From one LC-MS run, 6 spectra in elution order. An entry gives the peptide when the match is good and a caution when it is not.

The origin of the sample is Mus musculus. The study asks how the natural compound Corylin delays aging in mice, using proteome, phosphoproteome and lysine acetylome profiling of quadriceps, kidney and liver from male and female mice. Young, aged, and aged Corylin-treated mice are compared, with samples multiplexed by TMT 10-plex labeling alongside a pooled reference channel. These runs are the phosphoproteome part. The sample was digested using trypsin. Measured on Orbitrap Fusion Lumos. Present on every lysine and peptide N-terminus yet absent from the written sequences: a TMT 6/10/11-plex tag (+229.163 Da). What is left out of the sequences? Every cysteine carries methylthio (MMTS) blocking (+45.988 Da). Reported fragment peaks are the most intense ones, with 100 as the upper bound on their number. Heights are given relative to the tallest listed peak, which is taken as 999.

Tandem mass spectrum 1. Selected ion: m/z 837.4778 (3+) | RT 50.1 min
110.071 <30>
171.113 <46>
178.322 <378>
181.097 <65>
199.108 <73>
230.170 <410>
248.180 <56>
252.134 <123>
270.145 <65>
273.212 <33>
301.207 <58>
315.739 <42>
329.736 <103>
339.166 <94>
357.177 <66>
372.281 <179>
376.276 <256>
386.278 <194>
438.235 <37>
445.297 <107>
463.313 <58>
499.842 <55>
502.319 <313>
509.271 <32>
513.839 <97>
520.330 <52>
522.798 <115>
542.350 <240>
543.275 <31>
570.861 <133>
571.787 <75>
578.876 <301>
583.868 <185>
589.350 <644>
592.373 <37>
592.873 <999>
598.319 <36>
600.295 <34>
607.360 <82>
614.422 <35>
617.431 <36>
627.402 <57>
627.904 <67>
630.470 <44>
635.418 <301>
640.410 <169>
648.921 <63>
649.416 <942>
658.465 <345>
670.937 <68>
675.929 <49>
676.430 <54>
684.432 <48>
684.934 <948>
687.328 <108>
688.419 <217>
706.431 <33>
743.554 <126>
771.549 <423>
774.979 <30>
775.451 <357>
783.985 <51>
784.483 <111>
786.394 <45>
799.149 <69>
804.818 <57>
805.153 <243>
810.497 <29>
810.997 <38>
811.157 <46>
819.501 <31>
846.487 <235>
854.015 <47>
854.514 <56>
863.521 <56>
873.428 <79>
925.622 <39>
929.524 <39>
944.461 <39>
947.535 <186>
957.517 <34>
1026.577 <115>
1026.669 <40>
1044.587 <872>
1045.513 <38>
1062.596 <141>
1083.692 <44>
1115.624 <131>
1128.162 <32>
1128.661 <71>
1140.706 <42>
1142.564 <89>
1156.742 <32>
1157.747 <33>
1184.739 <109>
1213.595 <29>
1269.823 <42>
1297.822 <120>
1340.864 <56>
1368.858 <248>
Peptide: AKIPGTGTLAPTASVSGS(ph)K
Posterior probability: 0.98
Fragment matches: 592.873 (b8²⁺); 684.934 (b10²⁺); 649.416 (b9²⁺); 1044.587 (y9-H3PO4); 589.350 (y4-H3PO4); 771.549 (b3); 230.170 (whole tag); 775.451 (y6-H3PO4); 658.465 (b2); 502.319 (y3-H3PO4); 376.276 (y1); 1368.858 (b10); 542.350 (b7²⁺); 846.487 (y7-H3PO4); 688.419 (y5-H3PO4); 386.278 (b3²⁺); 947.535 (y8-H3PO4); 583.868 (b8-H2O²⁺); 640.410 (b9-H2O²⁺); 1115.624 (y10-H3PO4); 743.554 (a3); 252.134 (APT-H2O internal); 1297.822 (b9); 522.798 (y9-H3PO4²⁺); 1184.739 (b8); 687.328 (y4); 445.297 (y2-H3PO4); 329.736 (b2²⁺); 513.839 (b6²⁺); 1142.564 (y9); 873.428 (y6); 571.787 (y9²⁺); 199.108 (PT internal); 357.177 (PTAS internal); 181.097 (PT-H2O internal); 270.145 (APT internal); 463.313 (b5²⁺); 301.207 (b1); 804.818 (prec-H3PO4³⁺); 854.514 (b14-H2O²⁺ 13C); 1340.864 (a10); 676.430 (b10-H2O²⁺ 13C); 783.985 (b12²⁺); 675.929 (b10-H2O²⁺); 854.015 (b14-H2O²⁺); 171.113 (PT-CO internal); 786.394 (y5); 630.470 (a2); 1083.692 (b7); 1269.823 (a9); 1026.669 (b6); 944.461 (y7); 925.622 (b5); 1045.513 (y8); 810.997 (b13-NH3²⁺); 600.295 (y3); 1157.747 (a8 13C); 273.212 (a1); 1156.742 (a8); 819.501 (b13²⁺); 543.275 (y2); 774.979 (b12-H2O²⁺); 1213.595 (y10); 810.497 (b13-H2O²⁺)

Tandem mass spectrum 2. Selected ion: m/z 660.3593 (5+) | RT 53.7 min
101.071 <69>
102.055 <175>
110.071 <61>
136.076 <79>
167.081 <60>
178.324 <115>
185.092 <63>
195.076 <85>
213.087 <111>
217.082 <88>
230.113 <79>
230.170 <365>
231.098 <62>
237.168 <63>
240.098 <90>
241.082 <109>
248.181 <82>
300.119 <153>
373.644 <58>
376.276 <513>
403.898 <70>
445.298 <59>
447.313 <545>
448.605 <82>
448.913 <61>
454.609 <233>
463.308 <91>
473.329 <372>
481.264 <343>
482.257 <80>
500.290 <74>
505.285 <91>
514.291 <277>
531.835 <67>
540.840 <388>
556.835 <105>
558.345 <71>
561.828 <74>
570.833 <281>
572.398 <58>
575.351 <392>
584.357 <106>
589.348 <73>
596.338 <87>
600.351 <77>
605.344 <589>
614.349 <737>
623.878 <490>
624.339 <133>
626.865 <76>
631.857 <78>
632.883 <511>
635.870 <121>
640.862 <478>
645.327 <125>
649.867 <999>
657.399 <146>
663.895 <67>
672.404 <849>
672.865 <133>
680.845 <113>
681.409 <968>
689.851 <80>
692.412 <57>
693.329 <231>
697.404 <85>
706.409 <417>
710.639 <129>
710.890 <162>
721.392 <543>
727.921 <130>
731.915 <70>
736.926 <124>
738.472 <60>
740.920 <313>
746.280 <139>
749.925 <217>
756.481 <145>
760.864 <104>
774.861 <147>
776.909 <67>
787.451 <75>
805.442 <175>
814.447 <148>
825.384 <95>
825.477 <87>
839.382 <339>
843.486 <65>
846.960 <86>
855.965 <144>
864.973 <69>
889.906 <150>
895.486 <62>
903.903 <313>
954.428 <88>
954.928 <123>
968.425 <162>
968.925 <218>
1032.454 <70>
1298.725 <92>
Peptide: RLQESPSLSALSETQPPS(ph)PARPSVPK
Posterior probability: 0.95
Fragment matches: 649.867 (b10²⁺); 672.404 (y11-H3PO4²⁺); 614.349 (b9²⁺); 605.344 (b9-H2O²⁺); 721.392 (y11²⁺); 376.276 (y1); 623.878 (y10-H3PO4²⁺); 640.862 (b10-H2O²⁺); 706.409 (b11²⁺); 575.351 (y9-H3PO4²⁺); 540.840 (y8²⁺); 473.329 (y2); 230.170 (whole tag); 481.264 (y11³⁺); 740.920 (b12-H2O²⁺); 570.833 (b8²⁺); 514.291 (b7²⁺); 749.925 (b12²⁺); 102.055 (imm(E)); 805.442 (b13-H2O²⁺); 814.447 (b13²⁺); 756.481 (y5); 855.965 (b14-H2O²⁺); 624.339 (y9²⁺); 672.865 (y10²⁺); 213.087 (ET-H2O internal); 1298.725 (b10); 505.285 (b7-H2O²⁺); 217.082 (ES internal); 825.477 (b5-H2O); 697.404 (b11-H2O²⁺); 230.113 (TQ internal); 561.828 (b8-H2O²⁺); 864.973 (b14²⁺); 101.071 (imm(Q)); 776.909 (y12-NH3²⁺); 531.835 (y8-H2O²⁺); 843.486 (b5); 185.092 (SP internal); 237.168 (y2²⁺); 231.098 (ET internal); 448.913 (y10³⁺); 167.081 (SP-H2O internal); 738.472 (y5-H2O); 572.398 (y3)

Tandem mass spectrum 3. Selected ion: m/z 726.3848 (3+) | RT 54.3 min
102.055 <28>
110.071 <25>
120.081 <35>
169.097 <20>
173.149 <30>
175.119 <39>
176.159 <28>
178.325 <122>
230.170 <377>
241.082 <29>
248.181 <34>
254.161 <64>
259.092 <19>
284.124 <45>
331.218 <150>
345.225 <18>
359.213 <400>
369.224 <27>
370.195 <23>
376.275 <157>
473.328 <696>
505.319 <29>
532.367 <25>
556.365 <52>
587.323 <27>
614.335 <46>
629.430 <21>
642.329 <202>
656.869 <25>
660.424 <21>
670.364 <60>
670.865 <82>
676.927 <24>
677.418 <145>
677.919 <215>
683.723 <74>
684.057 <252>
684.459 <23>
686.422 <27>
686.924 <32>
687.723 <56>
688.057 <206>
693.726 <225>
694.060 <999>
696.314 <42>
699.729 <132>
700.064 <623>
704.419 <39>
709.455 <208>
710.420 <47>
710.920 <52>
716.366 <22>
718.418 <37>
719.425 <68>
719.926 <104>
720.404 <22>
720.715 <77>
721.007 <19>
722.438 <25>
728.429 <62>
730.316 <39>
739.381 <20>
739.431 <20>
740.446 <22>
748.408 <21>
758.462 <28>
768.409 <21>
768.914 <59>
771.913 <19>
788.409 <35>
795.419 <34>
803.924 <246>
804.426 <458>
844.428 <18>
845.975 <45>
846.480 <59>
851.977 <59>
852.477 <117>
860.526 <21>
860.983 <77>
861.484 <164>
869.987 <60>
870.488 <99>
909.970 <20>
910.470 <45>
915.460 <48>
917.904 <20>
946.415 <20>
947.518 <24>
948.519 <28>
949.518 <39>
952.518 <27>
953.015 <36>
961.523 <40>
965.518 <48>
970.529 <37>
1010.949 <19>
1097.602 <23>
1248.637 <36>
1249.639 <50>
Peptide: EPGEPPLFSRPST(ph)PK
Posterior probability: 0.85
Also possible: EPGEPPLFS(ph)RPSTPK (0.05); EPGEPPLFSRPS(ph)TPK (0.05)
Too few site-determining ions to place the modification firmly.
Fragment matches (top candidate): 473.328 (y2); 804.426 (b13-H3PO4²⁺ 13C); 359.213 (b1); 230.170 (whole tag); 803.924 (b13-H3PO4²⁺); 693.726 (prec-H3PO4³⁺); 642.329 (b4); 376.275 (y1); 331.218 (a1); 719.926 (y11-H3PO4²⁺ 13C); 670.865 (b10²⁺ 13C); 860.983 (y14-H3PO4²⁺); 720.715 (prec-NH3³⁺); 719.425 (y11-H3PO4²⁺); 670.364 (b10²⁺); 556.365 (y3-H3PO4); 614.335 (a4); 284.124 (PGE internal); 949.518 (b7); 120.081 (imm(F)); 102.055 (imm(E)); 740.446 (y5-H3PO4); 768.409 (y11²⁺); 739.381 (b5); 909.970 (y14²⁺)

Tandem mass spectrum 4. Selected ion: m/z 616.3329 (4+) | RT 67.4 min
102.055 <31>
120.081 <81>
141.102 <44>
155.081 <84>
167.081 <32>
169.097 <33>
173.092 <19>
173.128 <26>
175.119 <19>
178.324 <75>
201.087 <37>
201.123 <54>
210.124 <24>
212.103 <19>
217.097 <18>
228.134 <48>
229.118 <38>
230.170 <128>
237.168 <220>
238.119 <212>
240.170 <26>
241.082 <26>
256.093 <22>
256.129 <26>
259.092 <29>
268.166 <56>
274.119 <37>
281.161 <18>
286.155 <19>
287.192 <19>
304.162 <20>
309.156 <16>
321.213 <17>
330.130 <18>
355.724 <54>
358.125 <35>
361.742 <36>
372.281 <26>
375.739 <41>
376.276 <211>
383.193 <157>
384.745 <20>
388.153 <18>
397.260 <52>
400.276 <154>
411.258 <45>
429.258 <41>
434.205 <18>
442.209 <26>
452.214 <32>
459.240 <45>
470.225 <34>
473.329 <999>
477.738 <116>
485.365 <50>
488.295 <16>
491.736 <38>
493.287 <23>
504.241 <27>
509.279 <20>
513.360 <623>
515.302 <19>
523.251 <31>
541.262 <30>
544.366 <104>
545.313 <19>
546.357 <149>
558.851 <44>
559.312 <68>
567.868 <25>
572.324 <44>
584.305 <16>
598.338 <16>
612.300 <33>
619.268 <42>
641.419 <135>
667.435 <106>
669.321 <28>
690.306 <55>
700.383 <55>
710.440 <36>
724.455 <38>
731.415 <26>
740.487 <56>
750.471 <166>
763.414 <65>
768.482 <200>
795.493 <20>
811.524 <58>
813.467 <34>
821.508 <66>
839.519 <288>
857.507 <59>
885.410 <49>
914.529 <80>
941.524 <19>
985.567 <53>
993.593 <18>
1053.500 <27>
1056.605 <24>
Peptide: GLLPGTAPGLDSAAGFS(ph)PAPK
Posterior probability: 0.99
Fragment matches: 473.329 (y2); 513.360 (b3); 839.519 (b7); 237.168 (y2²⁺); 238.119 (PGT-H2O internal); 376.276 (y1); 768.482 (b6); 750.471 (b6-H2O); 383.193 (PGLD internal); 400.276 (b2); 641.419 (y4); 230.170 (whole tag); 667.435 (b5); 544.366 (y3); 155.081 (PG internal); 120.081 (imm(F)); 914.529 (y7-H3PO4); 821.508 (b7-H2O); 763.414 (y14-H3PO4²⁺); 857.507 (y6-H3PO4); 811.524 (a7); 740.487 (a6); 268.166 (LPG internal); 201.123 (LD-CO internal); 355.724 (y5-H3PO4²⁺); 985.567 (y8-H3PO4); 485.365 (a3); 572.324 (y10-H3PO4²⁺); 141.102 (AP-CO internal); 429.258 (y6-H3PO4²⁺); 229.118 (LD internal); 710.440 (y5-H3PO4); 470.225 (PGLDS internal); 612.300 (y10-H2O²⁺); 169.097 (AP internal); 541.262 (PGLDSA internal); 372.281 (a2); 256.129 (PGT internal); 1056.605 (y9-H3PO4); 493.287 (y8-H3PO4²⁺); 173.092 (TA internal); 287.192 (b1); 993.593 (b9); 321.213 (y4²⁺)
Likely also present: NDLQLQVQSEADSLADAEER, charge 4, m/z 615.81; its peaks: 175.119 (y1); 304.162 (y2); 459.240 (b2); 504.241 (y4); 619.268 (y5); 690.306 (y6); 700.383 (b4); 813.467 (b5); 941.524 (b6)

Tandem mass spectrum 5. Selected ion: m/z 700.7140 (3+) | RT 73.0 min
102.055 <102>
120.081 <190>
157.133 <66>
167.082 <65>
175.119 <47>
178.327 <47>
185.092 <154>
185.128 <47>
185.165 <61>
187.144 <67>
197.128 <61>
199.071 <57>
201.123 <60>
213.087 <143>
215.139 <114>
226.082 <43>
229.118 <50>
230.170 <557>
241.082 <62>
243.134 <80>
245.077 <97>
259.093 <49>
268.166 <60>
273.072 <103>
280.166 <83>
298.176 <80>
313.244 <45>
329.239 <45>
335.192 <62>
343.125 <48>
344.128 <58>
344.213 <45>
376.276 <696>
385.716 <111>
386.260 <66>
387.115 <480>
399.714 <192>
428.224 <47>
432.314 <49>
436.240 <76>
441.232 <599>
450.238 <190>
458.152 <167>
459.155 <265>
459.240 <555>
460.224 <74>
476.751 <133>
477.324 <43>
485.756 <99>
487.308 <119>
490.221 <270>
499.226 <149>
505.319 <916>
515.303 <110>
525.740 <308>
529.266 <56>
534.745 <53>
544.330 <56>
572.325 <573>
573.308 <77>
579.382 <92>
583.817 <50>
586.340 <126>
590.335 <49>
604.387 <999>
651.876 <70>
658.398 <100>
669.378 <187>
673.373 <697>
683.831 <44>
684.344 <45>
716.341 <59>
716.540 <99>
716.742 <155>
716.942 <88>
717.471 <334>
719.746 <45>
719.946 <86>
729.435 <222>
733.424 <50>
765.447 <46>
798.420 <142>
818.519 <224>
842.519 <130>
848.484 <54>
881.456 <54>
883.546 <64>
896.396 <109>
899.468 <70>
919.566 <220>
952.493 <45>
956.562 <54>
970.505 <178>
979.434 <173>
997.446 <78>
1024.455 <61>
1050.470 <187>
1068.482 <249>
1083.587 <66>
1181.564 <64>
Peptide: VGEAT(ph)ETALTTLVEK
Posterior probability: 0.99
Fragment matches: 604.387 (y3); 505.319 (y2); 376.276 (y1); 230.170 (whole tag); 717.471 (y4); 1068.482 (b8); 818.519 (y5); 919.566 (y6); 1050.470 (b8-H2O); 669.378 (b5-H3PO4); 970.505 (b8-H3PO4); 979.434 (b7-H2O); 798.420 (b6-H3PO4); 586.340 (b4); 487.308 (a3); 515.303 (b3); 896.396 (b6); 102.055 (imm(E)); 997.446 (b7); 899.468 (b7-H3PO4); 386.260 (b2); 1083.587 (b9-H3PO4); 1181.564 (b9); 329.239 (b1)

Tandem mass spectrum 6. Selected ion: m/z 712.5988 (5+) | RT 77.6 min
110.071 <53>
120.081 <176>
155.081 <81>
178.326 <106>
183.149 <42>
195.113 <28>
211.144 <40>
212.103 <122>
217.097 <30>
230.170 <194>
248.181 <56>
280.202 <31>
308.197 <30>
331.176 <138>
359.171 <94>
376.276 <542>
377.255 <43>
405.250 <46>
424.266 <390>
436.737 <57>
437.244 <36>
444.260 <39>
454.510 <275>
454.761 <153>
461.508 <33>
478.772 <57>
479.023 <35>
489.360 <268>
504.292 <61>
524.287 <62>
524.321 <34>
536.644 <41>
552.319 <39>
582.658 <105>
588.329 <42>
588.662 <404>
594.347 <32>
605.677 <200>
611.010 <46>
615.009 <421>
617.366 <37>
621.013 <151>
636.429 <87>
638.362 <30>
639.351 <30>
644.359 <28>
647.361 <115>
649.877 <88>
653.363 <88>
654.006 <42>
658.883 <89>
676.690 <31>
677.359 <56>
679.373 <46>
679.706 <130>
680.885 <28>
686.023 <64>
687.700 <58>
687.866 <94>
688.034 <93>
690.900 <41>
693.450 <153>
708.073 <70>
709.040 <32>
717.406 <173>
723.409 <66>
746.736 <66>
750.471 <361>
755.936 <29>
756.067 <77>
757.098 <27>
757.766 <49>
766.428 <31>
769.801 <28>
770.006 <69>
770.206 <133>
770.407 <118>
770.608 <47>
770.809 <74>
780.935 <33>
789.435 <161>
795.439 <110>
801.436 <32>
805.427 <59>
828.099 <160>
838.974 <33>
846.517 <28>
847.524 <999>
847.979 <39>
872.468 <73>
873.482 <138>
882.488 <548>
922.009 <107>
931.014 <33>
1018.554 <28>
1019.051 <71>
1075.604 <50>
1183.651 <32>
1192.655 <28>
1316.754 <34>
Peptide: IREEDKSPPPSS(ph)PPPLFSVIPGGFIK
Posterior probability: 0.80
Also possible: IREEDKSPPPS(ph)SPPPLFSVIPGGFIK (0.20)
Too few site-determining ions to place the modification firmly.
Fragment matches (top candidate): 847.524 (y6); 882.488 (b12-H3PO4²⁺); 376.276 (y1); 424.266 (y6²⁺); 750.471 (y5); 489.360 (y2); 230.170 (whole tag); 120.081 (imm(F)); 693.450 (y4); 212.103 (PGG internal); 359.171 (PGGF internal); 658.883 (b7²⁺); 649.877 (b7-H2O²⁺); 636.429 (y3); 155.081 (PG internal); 756.067 (b16³⁺); 872.468 (b5); 686.023 (b14³⁺); 504.292 (b9³⁺); 436.737 (b5²⁺); 405.250 (PPPL internal); 183.149 (PL-CO internal); 536.644 (b10³⁺); 211.144 (PL internal); 847.979 (b11²⁺); 552.319 (PPPLF internal); 1316.754 (b7); 931.014 (b13-H3PO4²⁺); 838.974 (b11-H2O²⁺); 308.197 (PPL internal); 639.351 (PPPLFS internal); 755.936 (b9²⁺); 195.113 (PP internal)